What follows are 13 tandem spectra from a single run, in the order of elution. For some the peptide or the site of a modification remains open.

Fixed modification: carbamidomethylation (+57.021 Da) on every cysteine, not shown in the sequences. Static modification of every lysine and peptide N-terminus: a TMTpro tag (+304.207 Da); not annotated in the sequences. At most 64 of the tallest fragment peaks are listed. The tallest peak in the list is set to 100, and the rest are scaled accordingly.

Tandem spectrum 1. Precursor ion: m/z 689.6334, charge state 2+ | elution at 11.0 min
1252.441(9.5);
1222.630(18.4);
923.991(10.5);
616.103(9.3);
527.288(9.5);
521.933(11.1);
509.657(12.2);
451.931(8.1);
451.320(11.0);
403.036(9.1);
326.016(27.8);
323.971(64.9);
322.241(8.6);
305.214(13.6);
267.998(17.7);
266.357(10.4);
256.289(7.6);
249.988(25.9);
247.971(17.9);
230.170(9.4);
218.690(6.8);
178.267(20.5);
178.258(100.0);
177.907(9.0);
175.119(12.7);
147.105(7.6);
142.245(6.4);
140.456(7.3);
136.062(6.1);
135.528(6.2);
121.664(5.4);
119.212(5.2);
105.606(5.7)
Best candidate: unknown
Observed mass: 1377.252 Da

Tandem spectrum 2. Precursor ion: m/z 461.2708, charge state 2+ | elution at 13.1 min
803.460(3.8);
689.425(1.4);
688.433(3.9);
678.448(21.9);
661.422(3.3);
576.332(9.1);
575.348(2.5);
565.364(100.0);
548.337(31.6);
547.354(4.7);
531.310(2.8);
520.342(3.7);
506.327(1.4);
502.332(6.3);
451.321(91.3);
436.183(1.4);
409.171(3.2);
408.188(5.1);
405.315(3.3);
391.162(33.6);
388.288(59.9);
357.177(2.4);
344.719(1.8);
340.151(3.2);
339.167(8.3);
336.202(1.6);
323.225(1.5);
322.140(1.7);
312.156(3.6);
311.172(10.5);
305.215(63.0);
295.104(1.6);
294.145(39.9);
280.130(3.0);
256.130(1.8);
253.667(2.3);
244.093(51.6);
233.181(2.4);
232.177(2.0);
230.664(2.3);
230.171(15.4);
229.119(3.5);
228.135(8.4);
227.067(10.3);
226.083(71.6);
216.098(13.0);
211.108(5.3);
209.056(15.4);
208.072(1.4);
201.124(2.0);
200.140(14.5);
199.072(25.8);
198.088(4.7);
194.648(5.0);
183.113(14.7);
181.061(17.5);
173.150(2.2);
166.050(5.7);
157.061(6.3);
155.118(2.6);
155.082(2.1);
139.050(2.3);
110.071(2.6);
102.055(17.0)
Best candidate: no confident match
Observed mass: 920.527 Da

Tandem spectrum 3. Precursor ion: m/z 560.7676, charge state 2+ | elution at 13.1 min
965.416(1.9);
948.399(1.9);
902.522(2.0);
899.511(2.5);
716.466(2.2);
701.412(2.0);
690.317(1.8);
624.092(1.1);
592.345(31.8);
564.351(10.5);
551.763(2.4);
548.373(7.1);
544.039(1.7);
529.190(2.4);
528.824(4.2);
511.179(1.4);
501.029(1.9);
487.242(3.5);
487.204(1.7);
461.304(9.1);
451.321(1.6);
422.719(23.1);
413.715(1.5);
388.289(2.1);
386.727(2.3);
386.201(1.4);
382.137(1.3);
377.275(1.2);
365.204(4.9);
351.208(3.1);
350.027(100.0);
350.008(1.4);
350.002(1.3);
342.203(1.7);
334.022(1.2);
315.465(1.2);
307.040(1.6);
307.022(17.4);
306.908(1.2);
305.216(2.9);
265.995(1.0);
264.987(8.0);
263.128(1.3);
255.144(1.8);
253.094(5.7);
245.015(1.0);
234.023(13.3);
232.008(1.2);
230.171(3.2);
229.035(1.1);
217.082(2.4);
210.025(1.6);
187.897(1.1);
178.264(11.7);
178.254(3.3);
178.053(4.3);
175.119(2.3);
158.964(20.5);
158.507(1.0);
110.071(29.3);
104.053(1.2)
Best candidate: unknown
Observed mass: 1119.521 Da

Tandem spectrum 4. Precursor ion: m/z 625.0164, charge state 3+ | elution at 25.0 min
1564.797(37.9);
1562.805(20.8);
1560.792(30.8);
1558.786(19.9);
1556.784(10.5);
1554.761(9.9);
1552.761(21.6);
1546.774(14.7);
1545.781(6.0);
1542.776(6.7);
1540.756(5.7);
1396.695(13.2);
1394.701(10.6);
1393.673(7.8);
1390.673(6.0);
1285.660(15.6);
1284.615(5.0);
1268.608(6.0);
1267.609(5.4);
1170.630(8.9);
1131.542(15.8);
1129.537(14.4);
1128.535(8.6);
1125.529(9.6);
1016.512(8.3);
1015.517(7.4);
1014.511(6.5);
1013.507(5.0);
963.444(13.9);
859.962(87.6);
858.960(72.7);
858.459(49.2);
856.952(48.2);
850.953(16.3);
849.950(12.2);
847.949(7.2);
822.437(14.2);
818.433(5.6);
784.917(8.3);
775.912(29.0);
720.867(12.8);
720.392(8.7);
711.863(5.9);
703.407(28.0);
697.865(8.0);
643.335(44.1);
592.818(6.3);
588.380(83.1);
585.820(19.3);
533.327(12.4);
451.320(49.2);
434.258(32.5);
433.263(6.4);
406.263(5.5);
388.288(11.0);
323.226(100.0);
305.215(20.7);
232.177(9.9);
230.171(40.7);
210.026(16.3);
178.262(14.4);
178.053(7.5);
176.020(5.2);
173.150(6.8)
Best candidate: unassigned
Observed mass: 1872.027 Da

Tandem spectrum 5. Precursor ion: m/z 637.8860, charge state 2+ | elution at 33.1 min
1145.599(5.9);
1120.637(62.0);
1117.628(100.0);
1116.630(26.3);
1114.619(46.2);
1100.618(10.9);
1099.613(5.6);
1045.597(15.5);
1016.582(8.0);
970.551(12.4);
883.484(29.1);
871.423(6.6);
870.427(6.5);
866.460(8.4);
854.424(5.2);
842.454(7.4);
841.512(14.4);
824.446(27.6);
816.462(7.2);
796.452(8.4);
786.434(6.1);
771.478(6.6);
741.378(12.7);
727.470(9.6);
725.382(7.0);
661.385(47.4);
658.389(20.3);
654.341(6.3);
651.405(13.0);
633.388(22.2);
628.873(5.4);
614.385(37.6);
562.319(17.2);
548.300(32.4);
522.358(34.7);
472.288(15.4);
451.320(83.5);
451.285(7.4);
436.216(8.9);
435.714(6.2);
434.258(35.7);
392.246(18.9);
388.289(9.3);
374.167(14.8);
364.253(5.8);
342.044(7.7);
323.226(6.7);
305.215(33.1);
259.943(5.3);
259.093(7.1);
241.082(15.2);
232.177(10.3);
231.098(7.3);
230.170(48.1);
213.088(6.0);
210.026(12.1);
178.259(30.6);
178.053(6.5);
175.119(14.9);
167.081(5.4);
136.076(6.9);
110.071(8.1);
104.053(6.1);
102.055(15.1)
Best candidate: ERAPSRVR
Estimated confidence: doubtful, 30%
Observed mass: 1273.757 Da
Labelled peaks: {"102.055": "imm(E)", "175.119": "y1", "305.215": "whole tag", "434.258": "b1", "841.512": "y7"}

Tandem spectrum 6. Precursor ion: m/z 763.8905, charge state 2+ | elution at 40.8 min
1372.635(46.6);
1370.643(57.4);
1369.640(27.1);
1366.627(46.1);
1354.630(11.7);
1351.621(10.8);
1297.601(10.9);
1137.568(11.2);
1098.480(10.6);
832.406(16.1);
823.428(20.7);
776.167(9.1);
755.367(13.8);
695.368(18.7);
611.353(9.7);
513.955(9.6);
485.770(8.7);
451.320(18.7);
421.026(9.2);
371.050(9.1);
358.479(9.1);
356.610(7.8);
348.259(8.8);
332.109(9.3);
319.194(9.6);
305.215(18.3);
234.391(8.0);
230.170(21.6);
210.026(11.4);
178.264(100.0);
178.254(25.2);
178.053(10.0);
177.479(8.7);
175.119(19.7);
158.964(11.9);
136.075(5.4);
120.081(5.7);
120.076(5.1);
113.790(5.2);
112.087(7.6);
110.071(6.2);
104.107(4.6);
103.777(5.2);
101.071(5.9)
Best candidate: NFEQWQSQR
Estimated confidence: tentative, 60%
Observed mass: 1525.766 Da
Labelled peaks: {"101.071": "imm(Q)", "112.087": "imm(R-NH3)", "120.081": "imm(F)", "175.119": "y1", "305.215": "whole tag", "695.368": "b3", "755.367": "prec-NH3^2", "823.428": "b4", "832.406": "y6", "1137.568": "b6"}

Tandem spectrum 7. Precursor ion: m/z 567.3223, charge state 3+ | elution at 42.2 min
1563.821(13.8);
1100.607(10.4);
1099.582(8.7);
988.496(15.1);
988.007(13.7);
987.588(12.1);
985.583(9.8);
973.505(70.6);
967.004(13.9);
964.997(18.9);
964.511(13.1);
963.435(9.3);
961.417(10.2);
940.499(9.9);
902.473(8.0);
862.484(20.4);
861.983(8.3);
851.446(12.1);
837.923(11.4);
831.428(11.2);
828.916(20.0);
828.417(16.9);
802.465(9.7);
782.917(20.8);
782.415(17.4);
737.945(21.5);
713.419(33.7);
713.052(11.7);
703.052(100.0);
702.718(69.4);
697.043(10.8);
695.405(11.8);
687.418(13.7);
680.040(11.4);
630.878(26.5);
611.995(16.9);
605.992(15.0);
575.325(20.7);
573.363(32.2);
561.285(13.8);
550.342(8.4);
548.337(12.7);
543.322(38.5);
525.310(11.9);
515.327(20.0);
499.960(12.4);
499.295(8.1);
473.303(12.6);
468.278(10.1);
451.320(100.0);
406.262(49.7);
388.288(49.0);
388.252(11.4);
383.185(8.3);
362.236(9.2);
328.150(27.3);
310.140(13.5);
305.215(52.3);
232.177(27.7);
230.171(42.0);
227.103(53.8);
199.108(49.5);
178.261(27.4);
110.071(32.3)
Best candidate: no peptide assigned
Observed mass: 1698.945 Da

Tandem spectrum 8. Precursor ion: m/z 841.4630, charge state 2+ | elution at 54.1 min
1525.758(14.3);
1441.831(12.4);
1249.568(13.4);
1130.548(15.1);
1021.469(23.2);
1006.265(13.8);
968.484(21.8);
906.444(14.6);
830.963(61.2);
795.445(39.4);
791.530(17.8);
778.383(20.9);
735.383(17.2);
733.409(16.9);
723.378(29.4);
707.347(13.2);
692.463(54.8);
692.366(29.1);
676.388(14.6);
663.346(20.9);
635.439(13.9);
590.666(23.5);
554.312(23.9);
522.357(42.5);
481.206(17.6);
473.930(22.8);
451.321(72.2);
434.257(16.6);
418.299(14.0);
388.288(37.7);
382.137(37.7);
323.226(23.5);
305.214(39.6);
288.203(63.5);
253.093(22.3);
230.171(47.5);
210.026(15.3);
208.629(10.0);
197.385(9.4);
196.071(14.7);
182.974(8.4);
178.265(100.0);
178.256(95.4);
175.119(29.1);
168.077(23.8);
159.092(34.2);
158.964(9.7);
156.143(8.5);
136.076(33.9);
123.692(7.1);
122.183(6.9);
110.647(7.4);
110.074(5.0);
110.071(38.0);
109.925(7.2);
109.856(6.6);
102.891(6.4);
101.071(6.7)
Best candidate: no confident match
Observed mass: 1680.911 Da

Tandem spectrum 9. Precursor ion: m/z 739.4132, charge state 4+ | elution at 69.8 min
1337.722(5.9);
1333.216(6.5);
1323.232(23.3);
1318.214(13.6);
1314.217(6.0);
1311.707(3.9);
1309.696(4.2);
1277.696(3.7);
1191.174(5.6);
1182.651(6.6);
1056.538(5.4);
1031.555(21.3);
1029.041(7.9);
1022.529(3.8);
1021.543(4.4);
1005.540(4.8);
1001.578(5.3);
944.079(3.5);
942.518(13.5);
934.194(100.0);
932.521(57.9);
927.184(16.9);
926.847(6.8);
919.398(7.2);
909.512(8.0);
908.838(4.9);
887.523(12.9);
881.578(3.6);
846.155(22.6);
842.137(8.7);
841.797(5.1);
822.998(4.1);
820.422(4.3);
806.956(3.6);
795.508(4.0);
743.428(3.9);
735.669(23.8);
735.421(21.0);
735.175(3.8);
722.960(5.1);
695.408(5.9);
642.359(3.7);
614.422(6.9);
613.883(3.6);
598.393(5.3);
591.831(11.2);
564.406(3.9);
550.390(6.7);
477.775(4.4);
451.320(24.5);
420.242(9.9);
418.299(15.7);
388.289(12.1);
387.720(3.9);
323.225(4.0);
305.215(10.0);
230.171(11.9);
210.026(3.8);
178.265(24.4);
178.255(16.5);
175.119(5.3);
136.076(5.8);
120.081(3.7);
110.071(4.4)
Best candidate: unknown
Observed mass: 2953.624 Da

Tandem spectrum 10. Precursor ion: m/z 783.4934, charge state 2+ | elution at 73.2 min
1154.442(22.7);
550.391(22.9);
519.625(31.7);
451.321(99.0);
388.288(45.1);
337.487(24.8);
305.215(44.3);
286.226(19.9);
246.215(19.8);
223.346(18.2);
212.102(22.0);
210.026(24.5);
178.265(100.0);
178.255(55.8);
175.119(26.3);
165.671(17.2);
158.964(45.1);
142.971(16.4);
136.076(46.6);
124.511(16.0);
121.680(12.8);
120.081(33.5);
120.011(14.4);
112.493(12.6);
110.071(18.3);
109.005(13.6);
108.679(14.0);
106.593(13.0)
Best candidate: no peptide assigned
Observed mass: 1564.972 Da

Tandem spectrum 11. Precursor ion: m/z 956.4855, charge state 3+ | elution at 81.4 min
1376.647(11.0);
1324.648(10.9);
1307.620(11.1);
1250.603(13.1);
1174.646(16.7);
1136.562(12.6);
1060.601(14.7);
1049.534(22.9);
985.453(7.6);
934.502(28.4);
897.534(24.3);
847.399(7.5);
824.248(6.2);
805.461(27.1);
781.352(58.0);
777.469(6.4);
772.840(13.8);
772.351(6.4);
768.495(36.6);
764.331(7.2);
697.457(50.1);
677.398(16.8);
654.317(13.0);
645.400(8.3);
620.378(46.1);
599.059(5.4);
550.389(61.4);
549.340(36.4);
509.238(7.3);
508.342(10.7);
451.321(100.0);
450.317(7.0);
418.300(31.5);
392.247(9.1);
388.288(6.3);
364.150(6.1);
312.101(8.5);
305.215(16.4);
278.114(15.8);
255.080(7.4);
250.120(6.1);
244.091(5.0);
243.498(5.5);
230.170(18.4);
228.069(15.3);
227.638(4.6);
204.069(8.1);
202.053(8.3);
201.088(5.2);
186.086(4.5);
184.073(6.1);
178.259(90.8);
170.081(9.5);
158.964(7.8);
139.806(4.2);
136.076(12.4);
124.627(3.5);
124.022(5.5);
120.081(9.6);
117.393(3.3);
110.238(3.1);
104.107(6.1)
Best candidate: not identified
Observed mass: 2866.435 Da

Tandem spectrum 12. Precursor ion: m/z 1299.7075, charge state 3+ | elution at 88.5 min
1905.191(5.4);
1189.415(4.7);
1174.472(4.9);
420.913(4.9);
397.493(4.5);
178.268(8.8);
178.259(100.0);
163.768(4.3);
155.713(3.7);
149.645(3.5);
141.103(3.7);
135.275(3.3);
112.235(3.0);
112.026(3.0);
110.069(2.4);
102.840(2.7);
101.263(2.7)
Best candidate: no confident match
Observed mass: 3896.101 Da

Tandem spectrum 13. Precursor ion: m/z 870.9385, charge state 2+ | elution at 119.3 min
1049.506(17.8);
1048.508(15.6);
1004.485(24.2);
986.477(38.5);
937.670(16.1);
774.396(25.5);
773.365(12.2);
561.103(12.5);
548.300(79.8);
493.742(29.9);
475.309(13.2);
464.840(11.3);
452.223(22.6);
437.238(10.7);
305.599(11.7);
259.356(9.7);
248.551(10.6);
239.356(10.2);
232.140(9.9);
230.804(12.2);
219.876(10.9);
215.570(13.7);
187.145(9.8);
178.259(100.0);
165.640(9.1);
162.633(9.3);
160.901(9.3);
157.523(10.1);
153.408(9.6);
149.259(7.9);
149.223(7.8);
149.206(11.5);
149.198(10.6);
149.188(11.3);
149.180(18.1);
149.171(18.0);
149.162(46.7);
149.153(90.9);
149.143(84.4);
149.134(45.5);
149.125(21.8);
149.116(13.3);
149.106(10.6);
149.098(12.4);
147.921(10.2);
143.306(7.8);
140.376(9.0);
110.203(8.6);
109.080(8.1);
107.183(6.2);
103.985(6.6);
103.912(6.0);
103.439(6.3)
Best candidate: none found
Observed mass: 1739.862 Da

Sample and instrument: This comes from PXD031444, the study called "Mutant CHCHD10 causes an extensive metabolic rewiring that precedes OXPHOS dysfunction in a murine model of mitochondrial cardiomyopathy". Sample source (organism): Mus musculus. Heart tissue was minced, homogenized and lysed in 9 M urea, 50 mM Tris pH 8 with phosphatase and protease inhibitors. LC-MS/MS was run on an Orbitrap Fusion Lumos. Recorded for this sample: material: heart. Protease for the digest: trypsin. The instrument in this experiment was Orbitrap Fusion Lumos; ions were fragmented by HCD.